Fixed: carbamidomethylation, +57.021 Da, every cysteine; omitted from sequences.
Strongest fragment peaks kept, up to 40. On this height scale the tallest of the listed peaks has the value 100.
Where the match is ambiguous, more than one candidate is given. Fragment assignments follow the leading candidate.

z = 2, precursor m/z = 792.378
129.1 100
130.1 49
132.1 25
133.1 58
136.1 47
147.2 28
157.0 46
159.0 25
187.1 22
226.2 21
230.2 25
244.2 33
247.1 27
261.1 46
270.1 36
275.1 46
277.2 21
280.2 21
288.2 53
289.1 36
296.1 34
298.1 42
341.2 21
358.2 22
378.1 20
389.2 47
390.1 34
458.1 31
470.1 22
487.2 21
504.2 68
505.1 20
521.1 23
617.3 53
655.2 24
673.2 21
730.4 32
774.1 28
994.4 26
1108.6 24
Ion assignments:
  147.2 y1 +K
  261.1 y2 +N
  389.2 y3 +K
  504.2 y4 +D
  617.3 y5 +I
  730.4 y6 +L
  994.4 y8 +TY
  1108.6 y9 +N
  129.1 y1-H2O
  244.2 y2-NH3
  487.2 y4-NH3
  298.1 b2-H2O
  458.1 b3-H2O
  673.2 b5-H2O
  288.2 a2
  136.1 imm(Y)
  159.0 imm(W)
  505.1 y4 isotope
Sequence: EWCNTYLIDKNK
Probability: 99%
Runners-up: none
Modified residues: only the fixed ones
Share of listed intensity explained: 52%
Backbone bonds with an ion: 8 of 11
Residues whose order the peaks leave open: E1-C3, T5-Y6

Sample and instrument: organism=Plasmodium berghei anka. The sample: strain: ANKA. MS2 resolution: low (0.5 m/z tolerance).